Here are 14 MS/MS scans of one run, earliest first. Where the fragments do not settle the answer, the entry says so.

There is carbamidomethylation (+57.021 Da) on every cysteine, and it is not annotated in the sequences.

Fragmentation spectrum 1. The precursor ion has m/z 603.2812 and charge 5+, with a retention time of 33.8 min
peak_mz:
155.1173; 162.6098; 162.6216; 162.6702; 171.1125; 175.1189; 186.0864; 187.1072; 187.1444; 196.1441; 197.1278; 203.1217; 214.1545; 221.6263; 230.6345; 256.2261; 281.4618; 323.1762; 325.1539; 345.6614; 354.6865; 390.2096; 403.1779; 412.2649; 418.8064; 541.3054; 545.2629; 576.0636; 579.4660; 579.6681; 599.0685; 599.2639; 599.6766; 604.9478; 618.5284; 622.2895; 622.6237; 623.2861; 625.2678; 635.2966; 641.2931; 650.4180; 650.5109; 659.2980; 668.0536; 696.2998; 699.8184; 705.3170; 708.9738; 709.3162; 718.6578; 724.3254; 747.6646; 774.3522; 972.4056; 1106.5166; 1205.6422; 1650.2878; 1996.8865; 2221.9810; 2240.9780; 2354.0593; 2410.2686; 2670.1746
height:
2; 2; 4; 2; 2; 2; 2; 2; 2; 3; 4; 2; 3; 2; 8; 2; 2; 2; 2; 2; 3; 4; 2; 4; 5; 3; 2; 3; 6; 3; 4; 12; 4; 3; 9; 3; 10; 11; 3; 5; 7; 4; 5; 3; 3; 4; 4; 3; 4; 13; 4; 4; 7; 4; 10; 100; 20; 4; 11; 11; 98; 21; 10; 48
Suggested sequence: LGQN[Deamidated]GSTISNSHAQAFEYPDDTHEHKK - probable
Molecular formula: C128H190N38O47
Protein: Gap junction protein (gja1b, A0A6P6RLY1)
Identified fragments:
| m/z | ion |
|---|---|
| 1106.5166 | y(9) |
| 2240.9780 | y(19) |
| 2354.0593 | y(20) |
| 747.6646 | y(19)^3+ |
| 641.2931 | b(7)-18 |
| 635.2966 | y(10)^2+ |
| 699.8184 | y(11)^2+ |
| 599.6766 | precursor-18^5+ |
| 390.2096 | y(6)^2+ |
| 412.2649 | y(3) |
| 718.6578 | y(18)^3+ |
| 659.2980 | b(7) |
| 541.3054 | y(4) |
| 171.1125 | b(2) |
| 186.0864 | int(GQ) |

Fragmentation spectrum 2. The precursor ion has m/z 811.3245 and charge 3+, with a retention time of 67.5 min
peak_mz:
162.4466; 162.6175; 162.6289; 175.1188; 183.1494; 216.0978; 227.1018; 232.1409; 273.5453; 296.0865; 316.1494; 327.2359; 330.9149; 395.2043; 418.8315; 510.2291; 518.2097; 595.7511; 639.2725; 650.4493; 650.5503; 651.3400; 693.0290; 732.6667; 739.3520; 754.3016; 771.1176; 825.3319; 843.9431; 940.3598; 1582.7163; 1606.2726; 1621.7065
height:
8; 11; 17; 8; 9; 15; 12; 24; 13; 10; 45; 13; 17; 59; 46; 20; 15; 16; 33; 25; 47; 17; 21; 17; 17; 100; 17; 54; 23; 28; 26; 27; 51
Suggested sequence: KVVNY[Phospho]SQFN[Deamidated]ESDDADEDYGR - uncertain; else KVVN[Deamidated]Y[Phospho]SQFNESDDADEDYGR - outside chance; else KVVNYSQFNES[Phospho]DDADEDYGR via the M+1 peak - outside chance; else KVVNYS[Phospho]QFNESDDADEDYGR via the M+1 peak - outside chance
Identified fragments, assuming the first:
| m/z | ion |
|---|---|
| 754.3016 | y(6) |
| 395.2043 | y(3) |
| 825.3319 | y(7) |
| 639.2725 | y(5) |
| 940.3598 | y(8) |
| 232.1409 | y(2) |
| 510.2291 | y(4) |
| 327.2359 | b(3) |
| 175.1188 | y(1) |

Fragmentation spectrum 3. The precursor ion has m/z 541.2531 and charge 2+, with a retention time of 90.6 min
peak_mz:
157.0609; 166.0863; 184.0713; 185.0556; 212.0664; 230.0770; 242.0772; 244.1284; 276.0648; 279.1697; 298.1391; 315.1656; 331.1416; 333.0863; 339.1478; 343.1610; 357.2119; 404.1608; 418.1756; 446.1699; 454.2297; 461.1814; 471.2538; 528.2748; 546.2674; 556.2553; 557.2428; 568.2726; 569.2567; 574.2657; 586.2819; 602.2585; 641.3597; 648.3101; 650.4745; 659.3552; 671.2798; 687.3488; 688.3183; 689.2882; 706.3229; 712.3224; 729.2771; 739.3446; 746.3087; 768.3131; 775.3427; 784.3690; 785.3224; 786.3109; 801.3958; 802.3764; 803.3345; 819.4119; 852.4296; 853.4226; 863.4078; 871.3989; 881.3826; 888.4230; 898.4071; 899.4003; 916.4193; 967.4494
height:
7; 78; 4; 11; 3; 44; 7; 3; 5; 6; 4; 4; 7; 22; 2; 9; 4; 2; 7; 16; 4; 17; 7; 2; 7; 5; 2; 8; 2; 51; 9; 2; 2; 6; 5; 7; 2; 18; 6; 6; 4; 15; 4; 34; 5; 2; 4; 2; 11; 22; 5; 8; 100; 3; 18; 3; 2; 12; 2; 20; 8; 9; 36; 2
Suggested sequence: NN[Deamidated]LKDCGLF - probable; else N[Deamidated]NLKDCGLF - outside chance
Too few site-determining ions to place the modification firmly.
Molecular formula: C46H72N12O16S
Identified fragments, assuming the first:
| m/z | ion |
|---|---|
| 803.3345 | b(7) |
| 166.0863 | y(1) |
| 230.0770 | b(2) |
| 916.4193 | b(8) |
| 739.3446 | y(6) |
| 786.3109 | b(7)-17 |
| 333.0863 | int(DCG) |
| 888.4230 | a(8) |
| 852.4296 | y(7) |
| 461.1814 | int(KDCG) |
| 446.1699 | int(DCGL) |
| 785.3224 | b(7)-18 |
| 343.1610 | b(3) |
| 586.2819 | b(5) |
| 899.4003 | b(8)-17 |
| 568.2726 | b(5)-18 |
| 898.4071 | b(8)-18 |
| 331.1416 | int(CGL) |
| 471.2538 | b(4) |
| 279.1697 | y(2) |
| 746.3087 | b(6) |
| 276.0648 | int(DC) |
| 775.3427 | a(7) |
| 315.1656 | a(3) |
| 454.2297 | b(4)-17 |
| 357.2119 | int(N[Deamidated]LK) |
| 244.1284 | int(KD) |
| 212.0664 | b(2)-18 |
| 967.4494 | y(8) |
| 404.1608 | int(KDC) |
| 569.2567 | b(5)-17 |

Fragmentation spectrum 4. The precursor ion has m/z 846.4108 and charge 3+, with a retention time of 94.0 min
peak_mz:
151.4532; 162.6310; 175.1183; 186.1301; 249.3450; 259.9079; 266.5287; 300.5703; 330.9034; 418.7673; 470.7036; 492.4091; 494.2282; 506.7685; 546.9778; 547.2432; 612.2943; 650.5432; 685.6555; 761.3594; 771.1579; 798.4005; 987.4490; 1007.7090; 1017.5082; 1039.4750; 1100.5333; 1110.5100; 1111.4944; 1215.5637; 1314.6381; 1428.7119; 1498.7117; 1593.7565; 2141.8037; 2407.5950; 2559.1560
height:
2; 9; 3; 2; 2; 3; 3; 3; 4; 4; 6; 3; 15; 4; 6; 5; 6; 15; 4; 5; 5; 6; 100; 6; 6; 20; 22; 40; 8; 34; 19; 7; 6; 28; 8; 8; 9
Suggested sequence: IRS[Phospho]QNNFVAIVDLPEGEHQYK - probable
Molecular formula: C109H170N31O37P
Identified fragments:
| m/z | ion |
|---|---|
| 987.4490 | y(8) |
| 1110.5100 | b(9) |
| 1215.5637 | y(10) |
| 1100.5333 | y(9) |
| 1039.4750 | b(8) |
| 1314.6381 | y(11) |
| 494.2282 | y(8)^2+ |
| 612.2943 | b(10)^2+ |
| 470.7036 | b(7)^2+ |
| 761.3594 | y(6) |
| 547.2432 | b(4)-18 |
| 506.7685 | b(9)-98^2+ |

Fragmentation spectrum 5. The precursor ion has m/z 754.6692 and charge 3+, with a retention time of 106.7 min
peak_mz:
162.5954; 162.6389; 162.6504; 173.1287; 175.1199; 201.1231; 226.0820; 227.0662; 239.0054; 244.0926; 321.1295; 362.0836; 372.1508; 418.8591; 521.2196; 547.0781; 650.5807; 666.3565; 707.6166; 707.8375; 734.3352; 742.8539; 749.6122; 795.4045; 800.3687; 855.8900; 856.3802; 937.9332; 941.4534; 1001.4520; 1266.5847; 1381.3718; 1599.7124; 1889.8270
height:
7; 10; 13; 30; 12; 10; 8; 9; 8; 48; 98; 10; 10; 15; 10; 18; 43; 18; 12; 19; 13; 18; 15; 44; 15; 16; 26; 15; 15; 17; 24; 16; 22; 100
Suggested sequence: DQQYQDAFNDELESFKER - probable
Molecular formula: C97H140N26O37
Identified fragments:
| m/z | ion |
|---|---|
| 244.0926 | b(2) |
| 795.4045 | y(6) |
| 1266.5847 | y(10) |
| 1599.7124 | y(13) |
| 666.3565 | y(5) |
| 742.8539 | y(12)^2+ |
| 1001.4520 | y(16)-17^2+ |
| 855.8900 | y(14)-17^2+ |
| 800.3687 | y(13)^2+ |
| 734.3352 | y(12)-17^2+ |
| 175.1199 | y(1) |
| 372.1508 | b(3) |
| 227.0662 | b(2)-17 |
| 226.0820 | b(2)-18 |

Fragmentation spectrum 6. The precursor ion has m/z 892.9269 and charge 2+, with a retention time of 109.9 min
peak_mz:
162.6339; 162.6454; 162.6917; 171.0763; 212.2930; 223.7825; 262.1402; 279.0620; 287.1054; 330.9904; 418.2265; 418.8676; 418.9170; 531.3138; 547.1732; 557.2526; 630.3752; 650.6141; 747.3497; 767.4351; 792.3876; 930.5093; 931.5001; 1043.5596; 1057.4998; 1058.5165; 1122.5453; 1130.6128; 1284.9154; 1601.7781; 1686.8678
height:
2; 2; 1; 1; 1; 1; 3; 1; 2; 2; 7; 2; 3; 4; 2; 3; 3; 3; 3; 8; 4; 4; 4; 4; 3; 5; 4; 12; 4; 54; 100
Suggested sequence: LS[Phospho]TSGESLYHVLGVDK - uncertain; else LSTS[Phospho]GESLYHVLGVDK - outside chance; else LST[Phospho]SGESLYHVLGVDK - outside chance
Too few site-determining ions to place the modification firmly.
Identified fragments, assuming the first:
| m/z | ion |
|---|---|
| 1130.6128 | y(10) |
| 767.4351 | y(7) |
| 418.2265 | y(4) |
| 930.5093 | y(8) |
| 531.3138 | y(5) |
| 630.3752 | y(6) |
| 1057.4998 | b(10)-98 |
| 262.1402 | y(2) |
| 557.2526 | b(6)-98 |

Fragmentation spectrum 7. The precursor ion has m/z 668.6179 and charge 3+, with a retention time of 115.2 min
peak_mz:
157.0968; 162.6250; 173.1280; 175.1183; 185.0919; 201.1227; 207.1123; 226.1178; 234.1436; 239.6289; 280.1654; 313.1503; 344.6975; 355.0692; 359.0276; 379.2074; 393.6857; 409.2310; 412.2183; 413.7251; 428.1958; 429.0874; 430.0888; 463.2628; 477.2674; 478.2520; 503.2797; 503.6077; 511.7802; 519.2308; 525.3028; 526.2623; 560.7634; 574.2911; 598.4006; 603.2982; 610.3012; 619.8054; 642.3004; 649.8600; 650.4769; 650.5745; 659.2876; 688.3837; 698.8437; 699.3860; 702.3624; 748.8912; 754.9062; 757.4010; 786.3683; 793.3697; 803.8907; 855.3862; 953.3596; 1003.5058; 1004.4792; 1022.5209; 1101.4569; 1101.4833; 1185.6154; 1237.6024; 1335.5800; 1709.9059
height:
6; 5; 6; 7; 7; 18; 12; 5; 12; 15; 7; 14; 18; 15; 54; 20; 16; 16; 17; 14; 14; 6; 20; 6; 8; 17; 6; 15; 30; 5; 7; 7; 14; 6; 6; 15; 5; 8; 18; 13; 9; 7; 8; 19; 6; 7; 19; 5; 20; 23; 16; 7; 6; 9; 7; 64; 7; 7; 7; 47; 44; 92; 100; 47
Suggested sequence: SPQVLYS[Phospho]PVS[Phospho]PLS[Phospho]PHR - probable; else SPQVLY[Phospho]SPVS[Phospho]PLS[Phospho]PHR - outside chance
Too few site-determining ions to place the modification firmly.
Molecular formula: C80H129N22O32P3
Identified fragments, assuming the first:
| m/z | ion |
|---|---|
| 688.3837 | y(6)-98 |
| 344.6975 | y(6)-98^2+ |
| 478.2520 | y(4)-98 |
| 412.2183 | b(4) |
| 409.2310 | y(3) |
| 786.3683 | y(6) |
| 393.6857 | y(6)^2+ |
| 239.6289 | y(4)-98^2+ |
| 428.1958 | y(7)-98^2+ |
| 313.1503 | b(3) |
| 855.3862 | y(7)-98 |
| 953.3596 | y(7) |
| 526.2623 | y(9)-98^2+ |
| 175.1183 | y(1) |
| 525.3028 | b(5) |
| 185.0919 | b(2) |
| 157.0968 | a(2) |

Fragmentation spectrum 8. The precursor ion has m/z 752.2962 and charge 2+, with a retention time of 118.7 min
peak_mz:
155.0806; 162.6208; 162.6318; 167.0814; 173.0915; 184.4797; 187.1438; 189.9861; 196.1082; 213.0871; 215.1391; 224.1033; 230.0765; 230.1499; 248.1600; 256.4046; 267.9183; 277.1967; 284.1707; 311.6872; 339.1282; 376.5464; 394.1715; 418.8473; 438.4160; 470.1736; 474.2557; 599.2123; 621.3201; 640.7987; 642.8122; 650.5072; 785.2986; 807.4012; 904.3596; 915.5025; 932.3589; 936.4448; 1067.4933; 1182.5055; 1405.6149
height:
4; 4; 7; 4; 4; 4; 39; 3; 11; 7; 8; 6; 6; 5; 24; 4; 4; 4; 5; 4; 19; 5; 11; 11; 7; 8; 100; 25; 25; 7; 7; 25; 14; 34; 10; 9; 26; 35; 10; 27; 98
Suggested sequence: GS[Phospho]PDMEWFPETK - secure
Molecular formula: C64H91N14O24PS
Identified fragments:
| m/z | ion |
|---|---|
| 474.2557 | y(4) |
| 936.4448 | y(7) |
| 807.4012 | y(6) |
| 1182.5055 | y(9) |
| 932.3589 | b(8)-98 |
| 599.2123 | b(6)-98 |
| 621.3201 | y(5) |
| 248.1600 | y(2) |
| 339.1282 | b(4)-98 |
| 785.2986 | b(7)-98 |
| 1067.4933 | y(8) |
| 470.1736 | b(5)-98 |
| 213.0871 | int(PD) |
| 224.1033 | b(3)-98 |
| 230.1499 | y(2)-18 |

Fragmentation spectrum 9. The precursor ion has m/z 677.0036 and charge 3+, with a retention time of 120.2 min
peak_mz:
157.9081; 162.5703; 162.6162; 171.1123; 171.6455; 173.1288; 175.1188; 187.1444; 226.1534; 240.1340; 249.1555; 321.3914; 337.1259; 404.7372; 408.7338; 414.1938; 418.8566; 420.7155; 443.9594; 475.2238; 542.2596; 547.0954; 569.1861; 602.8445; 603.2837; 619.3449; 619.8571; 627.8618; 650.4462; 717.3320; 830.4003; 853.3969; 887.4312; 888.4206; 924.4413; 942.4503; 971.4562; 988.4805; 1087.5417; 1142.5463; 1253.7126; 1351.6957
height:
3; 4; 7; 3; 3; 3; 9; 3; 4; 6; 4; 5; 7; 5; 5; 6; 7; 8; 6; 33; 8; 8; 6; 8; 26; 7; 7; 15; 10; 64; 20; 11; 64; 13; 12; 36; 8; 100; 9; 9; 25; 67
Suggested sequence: N[Deamidated]GLQQLDTAVTGLNQGQDR - probable
Molecular formula: C82H137N27O33
Identified fragments:
| m/z | ion |
|---|---|
| 988.4805 | y(9) |
| 887.4312 | y(8) |
| 717.3320 | y(6) |
| 942.4503 | b(9) |
| 475.2238 | y(4) |
| 603.2837 | y(5) |
| 830.4003 | y(7) |
| 924.4413 | b(9)-18 |
| 853.3969 | b(8)-18 |
| 175.1188 | y(1) |
| 1087.5417 | y(10) |
| 1142.5463 | b(11) |
| 971.4562 | y(9)-17 |
| 542.2596 | b(5) |
| 414.1938 | b(4) |
| 171.1123 | int(GL) |

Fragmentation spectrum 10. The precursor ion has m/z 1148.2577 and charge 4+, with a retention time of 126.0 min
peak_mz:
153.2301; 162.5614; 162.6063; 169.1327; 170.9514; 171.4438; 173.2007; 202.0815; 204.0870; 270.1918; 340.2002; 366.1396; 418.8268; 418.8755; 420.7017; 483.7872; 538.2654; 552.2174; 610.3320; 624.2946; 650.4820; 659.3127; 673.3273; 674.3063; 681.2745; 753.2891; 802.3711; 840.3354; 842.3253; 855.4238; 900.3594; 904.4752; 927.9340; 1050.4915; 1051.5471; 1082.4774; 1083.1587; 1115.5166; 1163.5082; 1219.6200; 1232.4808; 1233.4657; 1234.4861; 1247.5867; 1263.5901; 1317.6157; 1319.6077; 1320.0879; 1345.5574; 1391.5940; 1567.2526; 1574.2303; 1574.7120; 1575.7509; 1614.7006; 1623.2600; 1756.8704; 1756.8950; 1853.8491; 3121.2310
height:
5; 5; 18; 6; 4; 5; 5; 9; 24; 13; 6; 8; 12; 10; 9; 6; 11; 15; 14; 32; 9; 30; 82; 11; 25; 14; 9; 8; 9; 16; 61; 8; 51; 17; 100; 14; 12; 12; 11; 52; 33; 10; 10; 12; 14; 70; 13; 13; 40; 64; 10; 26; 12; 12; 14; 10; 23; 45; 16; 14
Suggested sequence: RLS[Phospho]DSNFMSNLPN[Deamidated]GYM[Oxidation]SDLQRPDPPQQSPAPVLS[Phospho]PGSQER - probable
Molecular formula: C187H295N55O72P2S2
Protein: Synapsin-1 (LOC113096335, A0A6P6P9R4)
Identified fragments:
| m/z | ion |
|---|---|
| 1051.5471 | y(10)-98 |
| 673.3273 | y(6) |
| 1317.6157 | y(12) |
| 900.3594 | b(7) |
| 1219.6200 | y(12)-98 |
| 927.9340 | y(17)^2+ |
| 1756.8950 | y(17)-98 |
| 1345.5574 | b(11) |
| 1232.4808 | b(10) |
| 624.2946 | b(11)-98^2+ |
| 659.3127 | y(12)^2+ |
| 1574.2303 | y(29)-98^2+ |
| 855.4238 | y(8)-98 |
| 552.2174 | b(4) |
| 1082.4774 | y(29)^3+ |
| 753.2891 | b(6) |
| 1614.7006 | y(29)-17^2+ |
| 610.3320 | y(12)-98^2+ |
| 1319.6077 | b(23)-98^2+ |
| 270.1918 | b(2) |
| 1574.7120 | y(28)^2+ |
| 1247.5867 | b(11)-98 |
| 1623.2600 | y(29)^2+ |
| 202.0815 | int(SN) |
| 802.3711 | b(7)-98 |
| 840.3354 | y(7) |

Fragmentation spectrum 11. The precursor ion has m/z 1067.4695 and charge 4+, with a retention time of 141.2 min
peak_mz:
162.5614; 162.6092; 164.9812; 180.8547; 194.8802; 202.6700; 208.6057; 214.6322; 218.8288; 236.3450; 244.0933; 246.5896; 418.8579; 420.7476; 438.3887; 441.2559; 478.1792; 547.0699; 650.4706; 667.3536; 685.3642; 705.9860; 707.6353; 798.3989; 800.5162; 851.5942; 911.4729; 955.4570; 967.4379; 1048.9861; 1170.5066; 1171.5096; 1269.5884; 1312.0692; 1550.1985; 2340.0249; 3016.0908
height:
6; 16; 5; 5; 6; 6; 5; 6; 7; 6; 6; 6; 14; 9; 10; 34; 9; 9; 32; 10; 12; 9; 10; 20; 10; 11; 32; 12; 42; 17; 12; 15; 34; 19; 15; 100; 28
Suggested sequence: RANVPEMLNEDYIS[Phospho]DVDEGEDAMTGETDKYLGPQDLR via the M+1 peak - uncertain; else RANVPEMLNEDY[Phospho]ISDVDEGEDAMTGETDKYLGPQDLR via the M+1 peak - outside chance; else RANVPEMLNEDYISDVDEGEDAMTGETDKY[Phospho]LGPQDLR via the M+1 peak - outside chance; else RANVPEMLNEDYISDVDEGEDAMTGET[Phospho]DKYLGPQDLR via the M+1 peak - outside chance
Too few site-determining ions to place the modification firmly.
Protein: Ankyrin-3-like isoform X1 (LOC113111932, A0A6P6QI86)
Identified fragments, assuming the first:
| m/z | ion |
|---|---|
| 2340.0249 | y(21) |
| 441.2559 | b(4) |
| 1269.5884 | b(11) |
| 911.4729 | b(8) |
| 798.3989 | b(7) |
| 1312.0692 | y(24)-98^2+ |
| 685.3642 | y(6) |
| 955.4570 | y(17)^2+ |
| 1170.5066 | y(21)^2+ |
| 667.3536 | b(6) |
| 244.0933 | int(NE) |

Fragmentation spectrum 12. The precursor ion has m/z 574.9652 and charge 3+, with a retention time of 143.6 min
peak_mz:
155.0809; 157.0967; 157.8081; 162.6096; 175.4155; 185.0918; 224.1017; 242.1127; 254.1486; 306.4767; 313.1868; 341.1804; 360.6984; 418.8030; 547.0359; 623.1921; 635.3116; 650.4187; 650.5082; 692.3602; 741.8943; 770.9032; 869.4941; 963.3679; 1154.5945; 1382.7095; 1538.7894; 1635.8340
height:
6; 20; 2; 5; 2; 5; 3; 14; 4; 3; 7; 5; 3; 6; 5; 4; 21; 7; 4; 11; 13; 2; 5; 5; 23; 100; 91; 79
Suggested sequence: SPGVLFLQ[Deamidated]FGDETRR - favoured
Identified fragments:
| m/z | ion |
|---|---|
| 1382.7095 | y(11) |
| 1538.7894 | y(13) |
| 1635.8340 | y(14) |
| 635.3116 | y(10)^2+ |
| 157.0967 | a(2) |
| 242.1127 | b(3) |
| 313.1868 | a(4) |
| 155.0809 | int(PG) |
| 185.0918 | b(2) |
| 341.1804 | b(4) |
| 254.1486 | int(PGV) |
| 224.1017 | b(3)-18 |

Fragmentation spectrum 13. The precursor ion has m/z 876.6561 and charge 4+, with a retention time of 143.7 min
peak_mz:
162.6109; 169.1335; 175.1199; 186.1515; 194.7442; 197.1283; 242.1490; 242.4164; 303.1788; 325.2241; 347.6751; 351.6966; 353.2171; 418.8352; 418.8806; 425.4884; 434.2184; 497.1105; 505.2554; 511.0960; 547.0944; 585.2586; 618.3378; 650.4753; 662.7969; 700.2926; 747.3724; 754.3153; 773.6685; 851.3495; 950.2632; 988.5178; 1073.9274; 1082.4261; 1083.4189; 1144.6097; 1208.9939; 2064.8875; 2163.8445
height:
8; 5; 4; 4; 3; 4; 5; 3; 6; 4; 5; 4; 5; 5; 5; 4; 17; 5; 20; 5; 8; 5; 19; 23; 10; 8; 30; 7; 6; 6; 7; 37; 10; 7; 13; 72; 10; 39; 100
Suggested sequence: DTRPNDQRDGVS[Phospho]PEAGDASNPVGVLQELAMQR via the M+1 peak - uncertain; else DTRPNDQRDGVSPEAGDAS[Phospho]NPVGVLQELAMQR via the M+1 peak - outside chance; else DT[Phospho]RPN[Deamidated]DQRDGVSPEAGDASNPVGVLQELAMQR - outside chance
Identified fragments, assuming the first:
| m/z | ion |
|---|---|
| 1144.6097 | y(10) |
| 2064.8875 | b(20)-98 |
| 988.5178 | y(8) |
| 747.3724 | y(6) |
| 505.2554 | y(4) |
| 618.3378 | y(5) |
| 434.2184 | y(3) |
| 851.3495 | b(15)-17^2+ |
| 303.1788 | y(2) |
| 242.1490 | int(LQ) |
| 169.1335 | int(PV-28) |
| 353.2171 | int(PVGV) |
| 175.1199 | y(1) |
| 197.1283 | int(PV) |

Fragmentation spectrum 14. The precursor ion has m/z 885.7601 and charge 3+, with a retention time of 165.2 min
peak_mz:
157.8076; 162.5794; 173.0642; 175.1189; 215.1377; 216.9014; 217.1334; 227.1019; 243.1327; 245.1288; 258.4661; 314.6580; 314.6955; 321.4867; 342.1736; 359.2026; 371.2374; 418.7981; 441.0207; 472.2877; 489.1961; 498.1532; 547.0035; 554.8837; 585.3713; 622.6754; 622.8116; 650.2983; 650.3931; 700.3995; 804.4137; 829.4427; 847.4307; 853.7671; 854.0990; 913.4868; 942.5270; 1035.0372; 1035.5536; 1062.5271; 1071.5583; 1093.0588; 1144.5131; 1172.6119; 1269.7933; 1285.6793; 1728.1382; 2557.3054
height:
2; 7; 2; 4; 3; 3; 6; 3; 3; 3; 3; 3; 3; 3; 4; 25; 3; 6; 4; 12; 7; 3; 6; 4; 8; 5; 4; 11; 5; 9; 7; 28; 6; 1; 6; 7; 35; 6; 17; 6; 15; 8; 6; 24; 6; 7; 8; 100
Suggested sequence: FPEN[Deamidated]GWIS[Phospho]TEKLTELEDLLPSR - probable
Molecular formula: C116H180N27O42P
Identified fragments:
| m/z | ion |
|---|---|
| 942.5270 | y(8) |
| 829.4427 | y(7) |
| 359.2026 | y(3) |
| 1172.6119 | y(10) |
| 1071.5583 | y(9) |
| 472.2877 | y(4) |
| 700.3995 | y(6) |
| 585.3713 | y(5) |
| 913.4868 | y(16)-98^2+ |
| 489.1961 | b(4) |
| 1035.0372 | y(18)-98^2+ |
| 217.1334 | a(2) |
| 342.1736 | y(3)-17 |
| 175.1189 | y(1) |
| 245.1288 | b(2) |
| 227.1019 | int(PE) |
| 243.1327 | int(EL) |
| 215.1377 | int(LT) |

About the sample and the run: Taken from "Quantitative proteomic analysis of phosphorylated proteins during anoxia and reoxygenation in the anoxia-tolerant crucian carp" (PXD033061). This one is from Carassius carassius. Sample conditions: material: brain; extract: phosphopeptides (TiO2 enrichment). Protease: trypsin. Data acquired on Q Exactive.